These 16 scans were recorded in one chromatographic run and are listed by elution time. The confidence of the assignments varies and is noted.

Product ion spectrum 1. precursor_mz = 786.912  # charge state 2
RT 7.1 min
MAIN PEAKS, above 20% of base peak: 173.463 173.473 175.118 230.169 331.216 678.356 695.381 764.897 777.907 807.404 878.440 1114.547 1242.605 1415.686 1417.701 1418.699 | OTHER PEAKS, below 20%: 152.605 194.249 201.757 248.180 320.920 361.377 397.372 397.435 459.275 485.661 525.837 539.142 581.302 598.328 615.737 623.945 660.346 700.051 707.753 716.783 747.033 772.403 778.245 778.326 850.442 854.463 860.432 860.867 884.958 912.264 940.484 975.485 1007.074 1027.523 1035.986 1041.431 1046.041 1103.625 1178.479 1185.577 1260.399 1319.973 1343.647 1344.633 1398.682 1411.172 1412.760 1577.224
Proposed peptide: [TMT6plex]-TGASSSSAPPPGTAR
ID confidence: almost certain
Share of listed intensity explained: 43%; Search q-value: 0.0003; Measured neutral mass: 1571.809 Da
What each peak is: 175.118 (y1); 230.169 (intact tag); 331.216 (b1); 459.275 (b3); 581.302 (y6-NH3); 598.328 (y6); 678.356 (y7-NH3); 695.381 (y7); 777.907 (prec-H2O++); 807.404 (b7); 850.442 (a8); 860.432 (b8-H2O); 878.440 (b8); 940.484 (y10); 975.485 (b9); 1027.523 (y11); 1114.547 (y12); 1185.577 (y13); 1242.605 (y14); 1398.682 (b14)

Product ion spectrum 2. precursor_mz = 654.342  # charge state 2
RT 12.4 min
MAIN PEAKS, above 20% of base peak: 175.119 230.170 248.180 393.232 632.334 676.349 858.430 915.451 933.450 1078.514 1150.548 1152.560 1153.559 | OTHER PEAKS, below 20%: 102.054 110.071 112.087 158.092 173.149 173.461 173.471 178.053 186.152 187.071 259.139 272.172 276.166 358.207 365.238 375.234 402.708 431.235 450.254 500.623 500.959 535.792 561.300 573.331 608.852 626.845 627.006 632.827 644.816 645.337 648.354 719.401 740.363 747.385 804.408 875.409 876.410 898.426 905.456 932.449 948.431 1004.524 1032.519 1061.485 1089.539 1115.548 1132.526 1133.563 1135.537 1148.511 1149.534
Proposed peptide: [TMT6plex]-YGPEAGEVTR
ID confidence: almost certain
Share of listed intensity explained: 54%; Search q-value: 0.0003; Measured neutral mass: 1306.669 Da
What each peak is: 102.054 (imm(E)); 112.087 (imm(R-NH3)); 158.092 (y1-NH3); 175.119 (y1); 187.071 (int. GE); 230.170 (intact tag); 259.139 (y2-NH3); 276.166 (y2); 358.207 (y3-NH3); 365.238 (a1); 375.234 (y3); 393.232 (b1); 450.254 (b2); 561.300 (y5); 632.334 (y6); 645.337 (prec-H2O++); 648.354 (a4); 676.349 (b4); 747.385 (b5); 804.408 (b6); 858.430 (y8); 898.426 (y9-NH3); 905.456 (a7); 915.451 (y9); 933.450 (b7); 1004.524 (a8); 1032.519 (b8); 1115.548 (b9-H2O); 1133.563 (b9)

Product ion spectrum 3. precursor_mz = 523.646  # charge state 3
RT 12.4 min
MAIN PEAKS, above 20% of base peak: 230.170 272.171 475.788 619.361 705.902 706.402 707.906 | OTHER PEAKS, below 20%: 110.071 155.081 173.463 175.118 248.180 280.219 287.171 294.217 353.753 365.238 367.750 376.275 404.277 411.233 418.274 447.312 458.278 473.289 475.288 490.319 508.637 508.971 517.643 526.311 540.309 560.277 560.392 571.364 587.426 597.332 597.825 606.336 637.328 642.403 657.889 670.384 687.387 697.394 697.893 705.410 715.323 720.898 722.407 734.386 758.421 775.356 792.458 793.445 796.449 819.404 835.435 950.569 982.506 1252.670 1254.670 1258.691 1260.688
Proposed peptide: [TMT6plex]-K[TMT6plex]FTDENK[TMT6plex]
ID confidence: almost certain
Share of listed intensity explained: 27%; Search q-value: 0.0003; Measured neutral mass: 1567.916 Da
What each peak is: 230.170 (intact tag); 294.217 (b1++); 367.750 (b2++); 376.275 (y1); 418.274 (b3++); 473.289 (y2-NH3); 475.788 (b4++); 490.319 (y2); 517.643 (prec-H2O+++); 540.309 (b5++); 587.426 (b1); 597.332 (b6++); 619.361 (y3); 734.386 (y4); 835.435 (y5); 950.569 (b4); 982.506 (y6)

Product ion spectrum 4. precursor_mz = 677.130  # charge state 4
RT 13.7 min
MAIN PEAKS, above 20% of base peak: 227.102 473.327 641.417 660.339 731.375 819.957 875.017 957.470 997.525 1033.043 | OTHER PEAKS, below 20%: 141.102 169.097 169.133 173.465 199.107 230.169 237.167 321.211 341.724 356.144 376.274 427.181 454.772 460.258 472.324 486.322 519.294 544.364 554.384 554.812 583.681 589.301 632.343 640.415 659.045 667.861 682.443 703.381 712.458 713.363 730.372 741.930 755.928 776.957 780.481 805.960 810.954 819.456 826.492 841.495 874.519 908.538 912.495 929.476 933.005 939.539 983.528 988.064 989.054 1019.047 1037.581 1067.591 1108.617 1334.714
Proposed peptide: [TMT6plex]-TEEAAPEPVK[TMT6plex]QPEEAPAPK[TMT6plex]
ID confidence: almost certain
Share of listed intensity explained: 89%; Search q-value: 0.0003; Measured neutral mass: 2704.491 Da
What each peak is: 141.102 (int. AP-CO); 169.097 (int. AP); 199.107 (int. PE-CO); 227.102 (int. PE); 230.169 (intact tag); 237.167 (y2++); 321.211 (y4++); 356.144 (int. PEE); 376.274 (y1); 427.181 (int. PEEA); 460.258 (b2); 473.327 (y2); 486.322 (int. K[TMT6plex]Q); 544.364 (y3); 554.384 (int. PVK[TMT6plex]); 583.681 (y12+++); 589.301 (b3); 632.343 (a4); 641.417 (y4); 659.045 (y14+++); 660.339 (b4); 682.443 (int. PVK[TMT6plex]Q); 703.381 (a5); 712.458 (y5); 713.363 (b5-H2O); 731.375 (b5); 755.928 (b10++); 776.957 (y10++); 780.481 (int. PEPVK[TMT6plex]); 810.954 (b11-H2O++); 819.957 (b11++); 826.492 (y11++); 841.495 (y6); 875.017 (y12++); 908.538 (int. PEPVK[TMT6plex]Q); 929.476 (a7); 933.005 (b13++); 939.539 (y13++); 957.470 (b7); 988.064 (y14++); 997.525 (b14++); 1033.043 (b15++); 1067.591 (y8)

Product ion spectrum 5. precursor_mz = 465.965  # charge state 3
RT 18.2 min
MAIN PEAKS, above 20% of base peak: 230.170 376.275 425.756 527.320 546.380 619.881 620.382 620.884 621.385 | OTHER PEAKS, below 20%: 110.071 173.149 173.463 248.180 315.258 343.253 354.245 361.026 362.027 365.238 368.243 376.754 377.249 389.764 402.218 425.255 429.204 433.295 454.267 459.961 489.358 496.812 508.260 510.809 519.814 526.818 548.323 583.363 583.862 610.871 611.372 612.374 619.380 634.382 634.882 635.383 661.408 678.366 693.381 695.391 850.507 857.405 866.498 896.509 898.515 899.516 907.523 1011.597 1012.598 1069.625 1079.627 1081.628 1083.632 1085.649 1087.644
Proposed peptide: [TMT6plex]-LDHVRGIK[TMT6plex]
ID confidence: less likely
Measured neutral mass: 1394.873 Da
What each peak is: 110.071 (imm(H)); 230.170 (intact tag); 315.258 (a1); 343.253 (b1); 376.275 (y1); 425.756 (b5++); 454.267 (b6++); 459.961 (prec-H2O+++); 489.358 (y2); 508.260 (int. DHVR); 510.809 (b7++); 527.320 (y7++); 546.380 (y3); 850.507 (b5); 907.523 (b6)

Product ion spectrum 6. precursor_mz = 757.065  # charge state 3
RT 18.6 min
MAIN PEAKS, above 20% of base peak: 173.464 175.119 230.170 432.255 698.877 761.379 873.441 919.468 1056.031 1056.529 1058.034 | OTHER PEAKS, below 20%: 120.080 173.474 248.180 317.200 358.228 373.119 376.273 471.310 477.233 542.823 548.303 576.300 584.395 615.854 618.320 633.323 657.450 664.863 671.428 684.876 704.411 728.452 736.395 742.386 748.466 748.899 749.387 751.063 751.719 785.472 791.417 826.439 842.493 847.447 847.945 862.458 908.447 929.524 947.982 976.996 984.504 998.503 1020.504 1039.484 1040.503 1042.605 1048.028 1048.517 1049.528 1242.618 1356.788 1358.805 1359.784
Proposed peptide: [TMT6plex]-SC[Carbamidomethyl]VGQFMK[TMT6plex]PSAADGTVR
ID confidence: almost certain
Share of listed intensity explained: 51%; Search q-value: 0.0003; Measured neutral mass: 2268.173 Da
What each peak is: 120.080 (imm(F)); 175.119 (y1); 230.170 (intact tag); 317.200 (b1); 432.255 (y4); 477.233 (b2); 548.303 (a3); 576.300 (b3); 615.854 (y10++); 618.320 (y6); 633.323 (b4); 698.877 (b8++); 751.063 (prec-H2O+++); 761.379 (b5); 826.439 (b11++); 847.447 (y14++); 847.945 (y14++ M+1); 873.441 (y9); 908.447 (b6); 919.468 (b13++); 947.982 (b14++); 976.996 (y16++); 998.503 (b15++); 1039.484 (b7); 1048.028 (b16++)

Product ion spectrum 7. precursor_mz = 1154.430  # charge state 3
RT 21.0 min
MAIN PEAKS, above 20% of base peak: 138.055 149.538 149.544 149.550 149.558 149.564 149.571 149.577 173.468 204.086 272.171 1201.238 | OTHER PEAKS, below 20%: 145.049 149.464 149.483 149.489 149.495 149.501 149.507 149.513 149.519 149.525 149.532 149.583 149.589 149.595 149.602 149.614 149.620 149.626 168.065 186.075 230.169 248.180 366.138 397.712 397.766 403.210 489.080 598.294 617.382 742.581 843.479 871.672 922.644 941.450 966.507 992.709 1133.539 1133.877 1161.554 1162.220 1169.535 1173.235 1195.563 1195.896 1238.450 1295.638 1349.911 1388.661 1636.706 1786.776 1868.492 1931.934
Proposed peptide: no peptide assigned
Measured neutral mass: 3460.268 Da

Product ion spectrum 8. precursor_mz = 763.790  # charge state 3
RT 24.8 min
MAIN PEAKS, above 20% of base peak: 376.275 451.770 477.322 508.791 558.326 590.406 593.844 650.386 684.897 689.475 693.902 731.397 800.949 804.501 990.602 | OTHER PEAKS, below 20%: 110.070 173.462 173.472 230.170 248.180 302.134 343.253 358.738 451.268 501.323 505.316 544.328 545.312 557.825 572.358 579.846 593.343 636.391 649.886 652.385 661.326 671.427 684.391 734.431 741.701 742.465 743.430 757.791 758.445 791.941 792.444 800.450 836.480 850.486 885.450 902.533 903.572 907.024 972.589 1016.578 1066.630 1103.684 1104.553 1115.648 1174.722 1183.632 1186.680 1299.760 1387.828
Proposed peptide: [TMT6plex]-K[TMT6plex]EADNVAISVDVLTK[TMT6plex]
ID confidence: almost certain
Share of listed intensity explained: 79%; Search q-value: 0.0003; Measured neutral mass: 2288.348 Da
What each peak is: 230.170 (intact tag); 302.134 (int. SVD); 358.738 (b2++); 376.275 (y1); 451.770 (b4++); 477.322 (y2); 508.791 (b5++); 558.326 (b6++); 590.406 (y3); 593.844 (b7++); 650.386 (b8++); 684.897 (b9-H2O++); 689.475 (y4); 693.902 (b9++); 734.431 (b10-H2O++); 743.430 (b10++); 757.791 (prec-H2O+++); 791.941 (b11-H2O++); 792.444 (b11-H2O++ M+1); 800.949 (b11++); 804.501 (y5); 850.486 (b12++); 902.533 (b4); 903.572 (y6); 907.024 (b13++); 972.589 (y7-H2O); 990.602 (y7); 1016.578 (b5); 1103.684 (y8); 1115.648 (b6); 1174.722 (y9); 1186.680 (b7); 1299.760 (b8); 1387.828 (y11)

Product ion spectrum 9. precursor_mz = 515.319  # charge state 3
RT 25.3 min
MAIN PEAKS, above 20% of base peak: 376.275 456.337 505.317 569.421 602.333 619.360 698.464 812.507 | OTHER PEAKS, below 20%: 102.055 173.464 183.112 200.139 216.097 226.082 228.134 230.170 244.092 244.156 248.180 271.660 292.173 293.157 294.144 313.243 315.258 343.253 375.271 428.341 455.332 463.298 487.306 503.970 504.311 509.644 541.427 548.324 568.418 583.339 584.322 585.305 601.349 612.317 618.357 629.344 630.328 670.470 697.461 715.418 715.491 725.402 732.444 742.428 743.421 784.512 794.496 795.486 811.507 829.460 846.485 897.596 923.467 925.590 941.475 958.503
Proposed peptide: [TMT6plex]-ILIENINEK[TMT6plex]
ID confidence: almost certain
Share of listed intensity explained: 87%; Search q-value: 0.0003; Measured neutral mass: 1542.935 Da
What each peak is: 102.055 (imm(E)); 200.139 (int. NI-CO); 216.097 (int. EN-CO); 226.082 (int. EN-H2O); 228.134 (int. NI); 230.170 (intact tag); 244.092 (int. EN); 244.156 (y2-H2O++); 315.258 (a1); 343.253 (b1); 376.275 (y1); 428.341 (a2); 456.337 (b2); 487.306 (y2-H2O); 505.317 (y2); 509.644 (prec-NH3+++); 541.427 (a3); 569.421 (b3); 601.349 (y8++); 602.333 (y3-NH3); 619.360 (y3); 670.470 (a4); 698.464 (b4); 715.418 (y4-NH3); 732.444 (y4); 784.512 (a5); 794.496 (b5-H2O); 795.486 (b5-NH3); 812.507 (b5); 829.460 (y5-NH3); 846.485 (y5); 897.596 (a6); 925.590 (b6); 958.503 (y6-NH3)

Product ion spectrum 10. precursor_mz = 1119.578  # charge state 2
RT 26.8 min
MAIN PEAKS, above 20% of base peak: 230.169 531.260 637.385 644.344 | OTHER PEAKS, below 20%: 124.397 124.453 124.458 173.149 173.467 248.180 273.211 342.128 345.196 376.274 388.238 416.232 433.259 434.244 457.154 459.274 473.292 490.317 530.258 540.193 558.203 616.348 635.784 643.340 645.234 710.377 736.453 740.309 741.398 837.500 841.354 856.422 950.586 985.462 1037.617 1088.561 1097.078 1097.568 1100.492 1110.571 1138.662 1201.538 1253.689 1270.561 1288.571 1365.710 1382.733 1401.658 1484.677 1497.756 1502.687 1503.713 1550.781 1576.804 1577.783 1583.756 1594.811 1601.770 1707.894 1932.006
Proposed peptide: [TMT6plex]-DADIPDEDTSLTVFNK[TMT6plex]
ID confidence: almost certain
Share of listed intensity explained: 88%; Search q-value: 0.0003; Measured neutral mass: 2237.141 Da
What each peak is: 230.169 (intact tag); 342.128 (int. PDE); 345.196 (b1); 376.274 (y1); 388.238 (a2); 416.232 (b2); 457.154 (int. PDED); 473.292 (y2-NH3); 490.317 (y2); 531.260 (b3); 558.203 (int. PDEDT); 616.348 (a4); 637.385 (y3); 644.344 (b4); 645.234 (int. PDEDTS); 736.453 (y4); 741.398 (b5); 837.500 (y5); 856.422 (b6); 950.586 (y6); 985.462 (b7); 1037.617 (y7); 1100.492 (b8); 1110.571 (prec-H2O++); 1138.662 (y8); 1201.538 (b9); 1253.689 (y9); 1270.561 (b10-H2O); 1288.571 (b10); 1365.710 (y10-NH3); 1382.733 (y10); 1401.658 (b11); 1484.677 (b12-H2O); 1497.756 (y11); 1576.804 (y12-H2O); 1577.783 (y12-NH3); 1583.756 (b13-H2O); 1594.811 (y12); 1601.770 (b13); 1707.894 (y13)

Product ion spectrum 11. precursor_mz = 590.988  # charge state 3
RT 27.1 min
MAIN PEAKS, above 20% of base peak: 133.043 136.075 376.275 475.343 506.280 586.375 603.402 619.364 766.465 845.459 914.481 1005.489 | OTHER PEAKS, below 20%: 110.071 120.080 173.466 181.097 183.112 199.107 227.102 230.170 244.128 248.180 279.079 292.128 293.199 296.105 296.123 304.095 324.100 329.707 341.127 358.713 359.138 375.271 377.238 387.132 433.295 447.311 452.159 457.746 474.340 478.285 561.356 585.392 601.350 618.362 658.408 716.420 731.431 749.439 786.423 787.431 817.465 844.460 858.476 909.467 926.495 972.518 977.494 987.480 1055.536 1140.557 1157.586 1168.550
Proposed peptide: [TMT6plex]-FELPEC[Carbamidomethyl]YQVK[TMT6plex]
ID confidence: almost certain
Share of listed intensity explained: 82%; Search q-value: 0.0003; Measured neutral mass: 1769.942 Da
What each peak is: 120.080 (imm(F)); 133.043 (imm(C(cam))); 136.075 (imm(Y)); 199.107 (int. PE-CO); 227.102 (int. PE); 230.170 (intact tag); 292.128 (int. YQ); 296.105 (int. C[Carbamidomethyl]Y-CO); 324.100 (int. C[Carbamidomethyl]Y); 376.275 (y1); 377.238 (b1); 387.132 (int. PEC[Carbamidomethyl]); 452.159 (int. C[Carbamidomethyl]YQ); 475.343 (y2); 478.285 (a2); 506.280 (b2); 585.392 (y3-H2O); 586.375 (y3-NH3); 601.350 (b3-H2O); 603.402 (y3); 619.364 (b3); 716.420 (b4); 749.439 (y4-NH3); 766.465 (y4); 817.465 (a5); 845.459 (b5); 909.467 (y5-NH3); 926.495 (y5); 977.494 (a6); 987.480 (b6-H2O); 1005.489 (b6); 1055.536 (y6); 1140.557 (a7); 1168.550 (b7)

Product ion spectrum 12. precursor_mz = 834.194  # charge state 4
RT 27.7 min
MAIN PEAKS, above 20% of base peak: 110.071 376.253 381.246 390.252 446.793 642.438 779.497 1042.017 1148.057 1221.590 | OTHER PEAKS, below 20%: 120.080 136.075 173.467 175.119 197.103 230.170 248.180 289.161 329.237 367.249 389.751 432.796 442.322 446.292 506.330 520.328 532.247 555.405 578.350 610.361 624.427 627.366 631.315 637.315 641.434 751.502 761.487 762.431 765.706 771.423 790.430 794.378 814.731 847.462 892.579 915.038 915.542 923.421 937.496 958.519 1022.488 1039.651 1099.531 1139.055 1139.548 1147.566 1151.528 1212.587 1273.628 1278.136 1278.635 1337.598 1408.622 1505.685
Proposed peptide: [TMT6plex]-VLISHLFPDGK[TMT6plex]YPAGEEVEYVNENR
ID confidence: almost certain
Share of listed intensity explained: 89%; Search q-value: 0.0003; Measured neutral mass: 3332.747 Da
What each peak is: 110.071 (imm(H)); 120.080 (imm(F)); 136.075 (imm(Y)); 175.119 (y1); 230.170 (intact tag); 289.161 (y2); 329.237 (b1); 381.246 (b5-H2O++); 390.252 (b5++); 442.322 (b2); 446.793 (b6++); 520.328 (b7++); 532.247 (y4); 555.405 (b3); 578.350 (int. GK[TMT6plex]Y); 610.361 (b12+++); 624.427 (b4-H2O); 627.366 (int. PDGK[TMT6plex]); 631.315 (y5); 642.438 (b4); 751.502 (a5); 761.487 (b5-H2O); 765.706 (y18+++); 771.423 (b17+++); 779.497 (b5); 790.430 (int. PDGK[TMT6plex]Y); 794.378 (y6); 814.731 (y19+++); 847.462 (b19+++); 892.579 (b6); 915.038 (b12++); 915.542 (b12++ M+1); 923.421 (y7); 1022.488 (y8); 1039.651 (b7); 1042.017 (y16++); 1099.531 (y17++); 1139.055 (y18-H2O++); 1139.548 (y18-NH3++); 1148.057 (y18++); 1151.528 (y9); 1212.587 (y19-H2O++); 1221.590 (y19++); 1278.136 (y20++); 1278.635 (y20++ M+1); 1337.598 (y11); 1408.622 (y12); 1505.685 (y13)

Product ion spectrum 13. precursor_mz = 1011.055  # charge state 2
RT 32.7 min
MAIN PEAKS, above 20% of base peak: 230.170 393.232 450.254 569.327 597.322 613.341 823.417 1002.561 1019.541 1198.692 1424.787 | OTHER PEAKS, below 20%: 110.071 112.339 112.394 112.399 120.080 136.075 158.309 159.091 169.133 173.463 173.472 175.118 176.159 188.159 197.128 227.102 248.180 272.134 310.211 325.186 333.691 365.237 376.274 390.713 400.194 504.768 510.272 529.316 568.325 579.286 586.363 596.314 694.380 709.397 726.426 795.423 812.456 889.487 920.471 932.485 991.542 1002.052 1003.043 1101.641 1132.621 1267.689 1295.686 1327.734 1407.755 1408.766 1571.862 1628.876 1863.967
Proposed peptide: [TMT6plex]-YGFPEPVLYLPVQNR
ID confidence: almost certain
Share of listed intensity explained: 83%; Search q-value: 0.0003; Measured neutral mass: 2020.095 Da
What each peak is: 120.080 (imm(F)); 136.075 (imm(Y)); 169.133 (int. PV-CO); 175.118 (y1); 197.128 (int. PV); 227.102 (int. PE); 230.170 (intact tag); 272.134 (y2-NH3); 310.211 (int. PVL); 325.186 (int. PVQ); 365.237 (a1); 393.232 (b1); 400.194 (y3-NH3); 450.254 (b2); 569.327 (a3); 596.314 (y5-NH3); 597.322 (b3); 613.341 (y5); 694.380 (b4); 709.397 (y6-NH3); 726.426 (y6); 795.423 (a5); 823.417 (b5); 889.487 (y7); 920.471 (b6); 991.542 (a7); 1002.052 (prec-H2O++); 1019.541 (b7); 1101.641 (y9); 1132.621 (b8); 1198.692 (y10); 1267.689 (a9); 1295.686 (b9); 1327.734 (y11); 1407.755 (y12-NH3); 1408.766 (b10); 1424.787 (y12); 1571.862 (y13); 1628.876 (y14)

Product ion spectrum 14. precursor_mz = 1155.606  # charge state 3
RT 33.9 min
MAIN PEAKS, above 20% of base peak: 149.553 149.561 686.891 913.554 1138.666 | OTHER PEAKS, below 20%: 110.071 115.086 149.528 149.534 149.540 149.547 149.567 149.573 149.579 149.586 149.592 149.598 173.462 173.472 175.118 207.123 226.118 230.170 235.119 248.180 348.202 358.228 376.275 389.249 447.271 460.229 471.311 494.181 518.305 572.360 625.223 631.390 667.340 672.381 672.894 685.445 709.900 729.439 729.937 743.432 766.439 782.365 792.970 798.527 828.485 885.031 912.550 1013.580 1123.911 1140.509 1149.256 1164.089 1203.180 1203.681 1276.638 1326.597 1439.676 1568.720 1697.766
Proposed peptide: [TMT6plex]-QITLLDPQPHIVALQELWTQEDYDTIR
ID confidence: almost certain
Share of listed intensity explained: 62%; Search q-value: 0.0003; Measured neutral mass: 3463.796 Da
What each peak is: 110.071 (imm(H)); 175.118 (y1); 207.123 (int. PH-CO); 226.118 (int. PQ); 230.170 (intact tag); 235.119 (int. PH); 348.202 (int. PHI); 358.228 (b1); 389.249 (y3); 447.271 (int. PHIV); 460.229 (int. PQPH); 471.311 (b2); 518.305 (int. PHIVA); 572.360 (b3); 631.390 (int. PHIVAL); 667.340 (y5); 672.381 (int. PQPHIV); 685.445 (b4); 686.891 (b10++); 743.432 (b11++); 782.365 (y6); 792.970 (b12++); 798.527 (b5); 828.485 (b13++); 885.031 (b14++); 913.554 (b6); 1013.580 (b16++); 1138.666 (b8); 1140.509 (y9); 1164.089 (y19++); 1276.638 (y21++); 1326.597 (y10); 1439.676 (y11); 1568.720 (y12)

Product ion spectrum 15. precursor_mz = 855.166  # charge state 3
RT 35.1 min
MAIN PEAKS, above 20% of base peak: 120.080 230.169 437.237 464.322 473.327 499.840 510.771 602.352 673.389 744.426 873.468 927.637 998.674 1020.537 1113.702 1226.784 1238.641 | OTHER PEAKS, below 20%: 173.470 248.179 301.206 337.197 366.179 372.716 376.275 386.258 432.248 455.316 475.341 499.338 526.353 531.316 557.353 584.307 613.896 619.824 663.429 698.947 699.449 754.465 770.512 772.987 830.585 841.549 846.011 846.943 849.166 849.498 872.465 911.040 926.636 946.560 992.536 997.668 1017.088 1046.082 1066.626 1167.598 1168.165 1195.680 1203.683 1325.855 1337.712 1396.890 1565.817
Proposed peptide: [TMT6plex]-AMVAAAEFFAVIDAPK[TMT6plex]PK[TMT6plex]
ID confidence: almost certain
Share of listed intensity explained: 80%; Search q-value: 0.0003; Measured neutral mass: 2562.476 Da
What each peak is: 120.080 (imm(F)); 230.169 (intact tag); 301.206 (b1); 366.179 (int. FFA); 376.275 (y1); 432.248 (b2); 455.316 (y2-H2O); 464.322 (y4++); 473.327 (y2); 499.840 (y5++); 526.353 (int. APK[TMT6plex]); 531.316 (b3); 557.353 (y6++); 602.352 (b4); 613.896 (y7++); 663.429 (y8++); 673.389 (b5); 698.947 (y9++); 699.449 (y9++ M+1); 744.426 (b6); 830.585 (y3); 846.011 (y11++); 849.166 (prec-H2O+++); 849.498 (prec-NH3+++); 873.468 (b7); 927.637 (y4); 992.536 (a8); 998.674 (y5); 1017.088 (y15++); 1020.537 (b8); 1046.082 (b16++); 1066.626 (y16++); 1113.702 (y6); 1167.598 (b9); 1226.784 (y7); 1238.641 (b10); 1325.855 (y8); 1337.712 (b11); 1396.890 (y9); 1565.817 (b13)

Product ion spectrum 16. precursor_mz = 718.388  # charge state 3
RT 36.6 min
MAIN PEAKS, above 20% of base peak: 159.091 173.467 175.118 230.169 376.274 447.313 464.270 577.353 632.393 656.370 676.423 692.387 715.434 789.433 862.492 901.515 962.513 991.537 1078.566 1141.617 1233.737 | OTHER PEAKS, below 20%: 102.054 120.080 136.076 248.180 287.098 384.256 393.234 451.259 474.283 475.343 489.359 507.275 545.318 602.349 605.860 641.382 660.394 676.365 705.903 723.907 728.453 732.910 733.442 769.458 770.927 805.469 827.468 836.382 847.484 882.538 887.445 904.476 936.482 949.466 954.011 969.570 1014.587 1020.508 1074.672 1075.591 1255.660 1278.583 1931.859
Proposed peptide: [TMT6plex]-YALVGNDLSEGLFAWIR
ID confidence: almost certain
Share of listed intensity explained: 47%; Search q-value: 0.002; Measured neutral mass: 2152.142 Da
What each peak is: 102.054 (imm(E)); 120.080 (imm(F)); 136.076 (imm(Y)); 159.091 (imm(W)); 175.118 (y1); 230.169 (intact tag); 287.098 (int. GND); 393.234 (b1); 464.270 (b2); 474.283 (y3); 545.318 (y4); 577.353 (b3); 676.423 (b4); 692.387 (y5); 715.434 (b5-H2O); 733.442 (b5); 805.469 (y6); 847.484 (b6); 862.492 (y7); 962.513 (b7); 991.537 (y8); 1075.591 (b8); 1078.566 (y9)

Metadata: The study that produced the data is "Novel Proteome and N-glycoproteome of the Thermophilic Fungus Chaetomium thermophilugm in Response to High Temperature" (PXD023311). The material is from Thermochaetoides thermophila. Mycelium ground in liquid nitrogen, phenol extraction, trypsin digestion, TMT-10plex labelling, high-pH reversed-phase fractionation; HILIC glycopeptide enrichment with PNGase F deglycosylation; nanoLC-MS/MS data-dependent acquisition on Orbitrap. Recorded for this sample: strain: CGMCC 3.17990; material: mycelium; medium: CCM medium; time: 3 days growth; temperature: 30, 50 and 55 °C mixed in one TMT set; fraction: 4. The protease here was trypsin. Precursors were fragmented using HCD; instrument: Q Exactive Plus.